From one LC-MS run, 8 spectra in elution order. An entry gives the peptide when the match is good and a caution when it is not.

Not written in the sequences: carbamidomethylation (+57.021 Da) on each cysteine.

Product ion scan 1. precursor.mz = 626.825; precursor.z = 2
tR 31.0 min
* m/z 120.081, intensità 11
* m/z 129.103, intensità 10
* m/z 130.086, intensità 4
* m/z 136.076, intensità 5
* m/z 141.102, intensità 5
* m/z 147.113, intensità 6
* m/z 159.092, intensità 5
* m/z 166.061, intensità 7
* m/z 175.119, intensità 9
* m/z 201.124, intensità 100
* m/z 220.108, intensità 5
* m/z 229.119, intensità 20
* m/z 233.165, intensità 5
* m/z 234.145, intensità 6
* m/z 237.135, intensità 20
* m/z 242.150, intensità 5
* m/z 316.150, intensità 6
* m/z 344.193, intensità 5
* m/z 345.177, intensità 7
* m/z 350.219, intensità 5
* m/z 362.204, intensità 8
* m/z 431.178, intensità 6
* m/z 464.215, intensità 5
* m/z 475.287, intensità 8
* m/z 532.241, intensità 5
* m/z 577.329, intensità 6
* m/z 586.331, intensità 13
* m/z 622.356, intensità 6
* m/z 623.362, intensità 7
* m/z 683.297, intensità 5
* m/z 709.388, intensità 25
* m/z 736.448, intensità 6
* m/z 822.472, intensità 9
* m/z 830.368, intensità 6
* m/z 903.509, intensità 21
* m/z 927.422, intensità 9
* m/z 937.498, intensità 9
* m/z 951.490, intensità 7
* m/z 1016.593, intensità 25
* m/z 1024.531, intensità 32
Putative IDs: {"DISDISFIQSK": 0.99}
Modified residues: none
Neutral mass: 1251.635 Da
Ion assignments: imm(F) = 120.081 | y1-H2O = 129.103 | y1-NH3 = 130.086 | y1 = 147.113 | a2 = 201.124 | b2 = 229.119 | y2 = 234.145 | internal-IQ = 242.150 | b3 = 316.150 | y3-H2O = 344.193 | y3-NH3 = 345.177 | y3 = 362.204 | b4 = 431.178 | y4 = 475.287 | y5 = 622.356 | y6 = 709.388 | y7 = 822.472 | y8 = 937.498 | y9 = 1024.531

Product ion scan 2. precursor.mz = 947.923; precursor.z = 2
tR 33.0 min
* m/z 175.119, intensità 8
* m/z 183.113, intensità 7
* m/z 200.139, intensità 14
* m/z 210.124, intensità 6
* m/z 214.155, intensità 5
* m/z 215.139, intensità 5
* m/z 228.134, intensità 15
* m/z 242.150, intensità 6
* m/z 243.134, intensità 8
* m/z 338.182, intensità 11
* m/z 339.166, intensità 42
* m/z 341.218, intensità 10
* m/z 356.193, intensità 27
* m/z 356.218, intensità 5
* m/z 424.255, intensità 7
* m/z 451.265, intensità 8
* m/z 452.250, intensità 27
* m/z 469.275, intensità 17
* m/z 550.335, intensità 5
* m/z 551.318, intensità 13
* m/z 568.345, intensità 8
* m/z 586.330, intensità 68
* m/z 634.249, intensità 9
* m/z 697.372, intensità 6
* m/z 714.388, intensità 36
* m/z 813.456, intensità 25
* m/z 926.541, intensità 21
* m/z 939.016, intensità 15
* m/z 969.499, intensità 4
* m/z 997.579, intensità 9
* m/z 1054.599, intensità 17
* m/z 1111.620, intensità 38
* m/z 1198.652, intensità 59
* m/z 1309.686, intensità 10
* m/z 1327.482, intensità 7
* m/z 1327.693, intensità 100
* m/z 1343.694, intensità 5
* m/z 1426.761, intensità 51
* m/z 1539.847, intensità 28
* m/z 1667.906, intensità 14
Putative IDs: {"EIILVDDFSNDPDDCK": 0.90}
Modified residues: only the fixed ones
Neutral mass: 1893.831 Da
Ion assignments: a2 = 215.139 | b2 = 243.134 | b3 = 356.218 | y5 = 634.249 | y11 = 1327.482

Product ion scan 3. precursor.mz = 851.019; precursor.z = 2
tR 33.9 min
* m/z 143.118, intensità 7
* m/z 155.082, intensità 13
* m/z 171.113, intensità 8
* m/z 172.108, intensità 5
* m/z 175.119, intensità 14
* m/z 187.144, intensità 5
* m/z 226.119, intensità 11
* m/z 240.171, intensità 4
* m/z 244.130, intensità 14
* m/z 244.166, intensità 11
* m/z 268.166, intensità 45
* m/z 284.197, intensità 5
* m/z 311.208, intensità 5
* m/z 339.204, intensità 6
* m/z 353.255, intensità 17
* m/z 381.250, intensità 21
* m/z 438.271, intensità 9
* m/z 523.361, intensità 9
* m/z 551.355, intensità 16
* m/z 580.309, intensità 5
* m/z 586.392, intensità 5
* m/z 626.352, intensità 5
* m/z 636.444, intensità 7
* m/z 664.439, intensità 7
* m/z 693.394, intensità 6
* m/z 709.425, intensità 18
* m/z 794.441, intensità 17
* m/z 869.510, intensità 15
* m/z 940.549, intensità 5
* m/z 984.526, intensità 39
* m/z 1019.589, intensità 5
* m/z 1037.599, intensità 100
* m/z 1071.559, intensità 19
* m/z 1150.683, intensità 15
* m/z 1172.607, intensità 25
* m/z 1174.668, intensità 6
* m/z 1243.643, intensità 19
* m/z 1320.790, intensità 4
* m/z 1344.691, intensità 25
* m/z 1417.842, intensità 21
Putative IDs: {"GLLPGLLPAPADKLTPK": 0.99}
Modified residues: none
Neutral mass: 1700.023 Da
Ion assignments: a2 = 143.118 | internal-PG = 155.082 | b2 = 171.113 | internal-DK = 244.130 | y2 = 244.166 | internal-LPG = 268.166 | b3 = 284.197 | a4 = 353.255 | b4 = 381.250 | b5 = 438.271 | a6 = 523.361 | b6 = 551.355 | internal-PAPADK = 580.309 | y5 = 586.392 | internal-PADKLT = 626.352 | a7 = 636.444 | b7 = 664.439 | y14++ = 709.425 | y8 = 869.510 | y9 = 940.549 | y10-H2O = 1019.589 | y10 = 1037.599 | y11 = 1150.683 | y13 = 1320.790 | y14 = 1417.842

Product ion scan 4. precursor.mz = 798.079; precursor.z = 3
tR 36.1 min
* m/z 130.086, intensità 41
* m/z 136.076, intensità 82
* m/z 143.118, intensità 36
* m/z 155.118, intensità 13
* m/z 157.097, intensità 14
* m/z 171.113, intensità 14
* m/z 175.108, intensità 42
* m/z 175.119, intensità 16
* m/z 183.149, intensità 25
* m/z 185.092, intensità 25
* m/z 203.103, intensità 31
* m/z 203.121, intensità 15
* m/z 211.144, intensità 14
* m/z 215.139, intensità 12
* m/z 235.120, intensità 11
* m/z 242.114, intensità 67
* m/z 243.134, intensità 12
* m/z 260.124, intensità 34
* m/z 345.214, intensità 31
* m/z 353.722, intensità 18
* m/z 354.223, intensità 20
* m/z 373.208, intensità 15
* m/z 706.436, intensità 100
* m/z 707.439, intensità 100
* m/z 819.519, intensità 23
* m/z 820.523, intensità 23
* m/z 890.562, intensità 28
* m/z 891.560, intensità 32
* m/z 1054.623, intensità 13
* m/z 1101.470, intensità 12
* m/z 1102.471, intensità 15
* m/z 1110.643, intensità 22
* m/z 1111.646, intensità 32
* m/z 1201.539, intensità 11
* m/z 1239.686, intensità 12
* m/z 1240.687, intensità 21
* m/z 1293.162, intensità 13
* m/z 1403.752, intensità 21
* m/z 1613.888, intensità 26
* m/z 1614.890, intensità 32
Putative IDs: {"ELLESSLFEAQQQNSVIEVTK": 0.60}
Neutral mass: 2391.215 Da
Ion assignments: y1-NH3 = 130.086 | a2 = 215.139 | b2 = 243.134
Probable second peptide in the scan: TTGIVMDSGDGVTHTVPIYEGYALPHAILR, charge 4, m/z 796.66; its peaks: y1 = 175.119 | b2 = 203.103 | b3 = 260.124 | b4 = 373.208 | y6 = 706.436 | y7 = 819.519 | y8 = 890.562 | y10 = 1110.643 | y11 = 1239.686

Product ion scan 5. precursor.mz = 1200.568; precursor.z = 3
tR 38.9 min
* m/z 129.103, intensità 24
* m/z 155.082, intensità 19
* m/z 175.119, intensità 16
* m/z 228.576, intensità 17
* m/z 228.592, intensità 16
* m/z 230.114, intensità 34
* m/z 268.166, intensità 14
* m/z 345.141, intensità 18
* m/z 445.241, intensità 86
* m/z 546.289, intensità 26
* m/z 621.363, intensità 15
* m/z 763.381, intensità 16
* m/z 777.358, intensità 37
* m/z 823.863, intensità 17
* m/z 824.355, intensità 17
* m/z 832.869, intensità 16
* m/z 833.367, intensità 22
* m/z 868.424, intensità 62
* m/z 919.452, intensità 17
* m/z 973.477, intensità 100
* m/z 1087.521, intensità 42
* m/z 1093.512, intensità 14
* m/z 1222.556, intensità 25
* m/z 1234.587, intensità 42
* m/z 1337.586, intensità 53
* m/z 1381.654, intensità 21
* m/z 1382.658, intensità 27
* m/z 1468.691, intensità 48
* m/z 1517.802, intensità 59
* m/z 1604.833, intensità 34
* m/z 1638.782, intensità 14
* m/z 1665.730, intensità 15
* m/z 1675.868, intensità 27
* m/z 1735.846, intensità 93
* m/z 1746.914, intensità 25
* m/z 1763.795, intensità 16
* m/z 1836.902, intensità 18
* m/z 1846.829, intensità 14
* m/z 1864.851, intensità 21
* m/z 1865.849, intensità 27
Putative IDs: {"TQDSEGSFKLEDPTEVTPGLSFFNPVCATPNSK": 0.99}
Modified residues: only the fixed ones
Neutral mass: 3598.682 Da
Ion assignments: y1-H2O = 129.103 | internal-PG = 155.082 | b2 = 230.114 | internal-PGL = 268.166 | b3 = 345.141 | y4 = 445.241 | y5 = 546.289 | y7 = 777.358 | b15-H2O++ = 823.863 | b15-NH3++ = 824.355 | b15++ = 832.869 | b15++ 13C = 833.367 | y16++ = 868.424 | y9 = 973.477 | y10 = 1087.521 | b10 = 1093.512 | b11 = 1222.556 | y11 = 1234.587 | b12 = 1337.586 | y12 = 1381.654 | y12 13C = 1382.658 | y13 = 1468.691 | y15 = 1638.782 | y16 = 1735.846 | b16 = 1763.795 | y17 = 1836.902 | b17-H2O = 1846.829 | b17 = 1864.851 | b17 13C = 1865.849

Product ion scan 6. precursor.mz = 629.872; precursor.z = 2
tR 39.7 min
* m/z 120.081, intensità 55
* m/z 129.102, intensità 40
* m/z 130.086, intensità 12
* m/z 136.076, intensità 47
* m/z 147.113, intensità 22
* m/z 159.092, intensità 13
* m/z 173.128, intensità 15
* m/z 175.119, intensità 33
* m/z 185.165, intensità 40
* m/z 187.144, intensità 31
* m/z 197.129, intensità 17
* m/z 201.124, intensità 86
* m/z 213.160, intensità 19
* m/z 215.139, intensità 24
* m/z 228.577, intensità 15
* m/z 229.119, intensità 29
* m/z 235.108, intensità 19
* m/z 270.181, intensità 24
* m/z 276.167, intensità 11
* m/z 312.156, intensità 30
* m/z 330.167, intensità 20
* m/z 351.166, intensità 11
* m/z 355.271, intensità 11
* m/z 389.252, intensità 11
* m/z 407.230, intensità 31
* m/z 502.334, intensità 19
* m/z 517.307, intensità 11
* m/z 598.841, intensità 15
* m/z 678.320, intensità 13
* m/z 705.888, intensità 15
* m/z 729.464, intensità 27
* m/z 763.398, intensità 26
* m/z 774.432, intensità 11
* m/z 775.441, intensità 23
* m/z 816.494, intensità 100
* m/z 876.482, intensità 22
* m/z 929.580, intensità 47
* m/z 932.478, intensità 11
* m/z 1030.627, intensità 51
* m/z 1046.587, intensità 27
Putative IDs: {"DLTLSNLLLTR": 0.99}
Modified residues: none
Neutral mass: 1257.729 Da
Ion assignments: y1 = 175.119 | internal-LT-CO = 187.144 | internal-LT-H2O = 197.129 | a2 = 201.124 | internal-LT = 215.139 | b2 = 229.119 | y2 = 276.167 | b3-H2O = 312.156 | b3 = 330.167 | y3 = 389.252 | y4 = 502.334 | y6 = 729.464 | y7 = 816.494 | y8 = 929.580 | y9 = 1030.627

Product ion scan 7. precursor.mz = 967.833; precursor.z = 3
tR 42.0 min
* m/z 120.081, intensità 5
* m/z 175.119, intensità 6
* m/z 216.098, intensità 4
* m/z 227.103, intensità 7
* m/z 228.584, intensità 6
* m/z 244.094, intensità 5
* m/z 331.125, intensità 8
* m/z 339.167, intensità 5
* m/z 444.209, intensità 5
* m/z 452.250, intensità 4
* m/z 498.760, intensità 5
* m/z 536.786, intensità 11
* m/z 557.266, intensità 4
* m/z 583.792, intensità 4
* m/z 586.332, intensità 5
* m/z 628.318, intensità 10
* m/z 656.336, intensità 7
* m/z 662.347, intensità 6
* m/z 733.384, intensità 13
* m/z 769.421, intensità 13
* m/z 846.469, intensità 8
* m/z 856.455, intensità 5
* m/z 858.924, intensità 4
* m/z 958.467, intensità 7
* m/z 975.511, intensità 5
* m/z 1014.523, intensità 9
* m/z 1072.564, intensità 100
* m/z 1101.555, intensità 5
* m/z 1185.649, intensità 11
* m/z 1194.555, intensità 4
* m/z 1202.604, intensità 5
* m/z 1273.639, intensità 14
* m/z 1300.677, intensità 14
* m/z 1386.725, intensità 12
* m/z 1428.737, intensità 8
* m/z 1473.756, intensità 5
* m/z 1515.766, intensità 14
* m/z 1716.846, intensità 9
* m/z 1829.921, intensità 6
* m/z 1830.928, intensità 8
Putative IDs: {"TRSPDVISSASTALSQDIPEIASEALSR": 0.99}
Modified residues: none
Neutral mass: 2900.477 Da
Ion assignments: y1 = 175.119 | internal-SQ = 216.098 | internal-PE = 227.103 | internal-QD = 244.094 | internal-SQD = 331.125 | internal-LSQD = 444.209 | b10-H2O++ = 498.760 | y10++ = 536.786 | b5 = 557.266 | b13-H2O++ = 628.318 | b6 = 656.336 | y6 = 662.347 | y7 = 733.384 | b7 = 769.421 | y8 = 846.469 | b8 = 856.455 | b17++ = 858.924 | y9 = 975.511 | b10 = 1014.523 | y10 = 1072.564 | b11 = 1101.555 | y11 = 1185.649 | b12 = 1202.604 | b13 = 1273.639 | y12 = 1300.677 | b14 = 1386.725 | y13 = 1428.737 | b15 = 1473.756 | y14 = 1515.766 | b17 = 1716.846 | b18 = 1829.921 | b18 13C = 1830.928

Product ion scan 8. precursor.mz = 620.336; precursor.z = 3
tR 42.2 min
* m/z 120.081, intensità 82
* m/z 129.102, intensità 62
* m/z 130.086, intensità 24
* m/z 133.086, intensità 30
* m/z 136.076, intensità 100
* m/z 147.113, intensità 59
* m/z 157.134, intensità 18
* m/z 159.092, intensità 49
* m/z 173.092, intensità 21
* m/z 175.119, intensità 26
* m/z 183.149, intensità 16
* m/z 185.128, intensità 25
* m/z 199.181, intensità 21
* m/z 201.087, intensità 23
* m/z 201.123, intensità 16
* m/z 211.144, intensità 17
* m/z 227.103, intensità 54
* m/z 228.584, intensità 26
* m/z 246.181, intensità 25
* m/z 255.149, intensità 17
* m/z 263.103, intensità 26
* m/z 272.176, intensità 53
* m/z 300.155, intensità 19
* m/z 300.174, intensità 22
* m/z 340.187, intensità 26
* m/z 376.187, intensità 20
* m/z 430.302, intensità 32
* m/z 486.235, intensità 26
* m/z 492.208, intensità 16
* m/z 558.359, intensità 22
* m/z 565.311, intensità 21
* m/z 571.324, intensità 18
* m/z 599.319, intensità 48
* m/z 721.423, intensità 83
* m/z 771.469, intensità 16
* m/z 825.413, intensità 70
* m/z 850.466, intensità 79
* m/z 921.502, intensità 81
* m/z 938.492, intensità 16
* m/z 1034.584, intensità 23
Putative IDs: {"WLGELPELAEYQALVK": 0.99}
Modified residues: none
Neutral mass: 1857.986 Da
Ion assignments: y1-H2O = 129.102 | y1-NH3 = 130.086 | imm(Y) = 136.076 | y1 = 147.113 | internal-LA-CO = 157.134 | imm(W) = 159.092 | internal-AE-CO = 173.092 | internal-LP-CO = 183.149 | internal-LA = 185.128 | internal-AE = 201.087 | internal-LP = 211.144 | internal-PE = 227.103 | y2 = 246.181 | a2 = 272.176 | internal-LGE = 300.155 | b2 = 300.174 | internal-ELP = 340.187 | y4 = 430.302 | b4 = 486.235 | internal-AEYQ = 492.208 | y5 = 558.359 | a5 = 571.324 | b5 = 599.319 | y6 = 721.423 | b7 = 825.413 | y7 = 850.466 | y8 = 921.502 | b8 = 938.492 | y9 = 1034.584

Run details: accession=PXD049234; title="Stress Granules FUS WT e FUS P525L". Sample from Homo sapiens. Protein digestion was performed with trypsin. Instrument and fragmentation method: Orbitrap Exploris 480, HCD.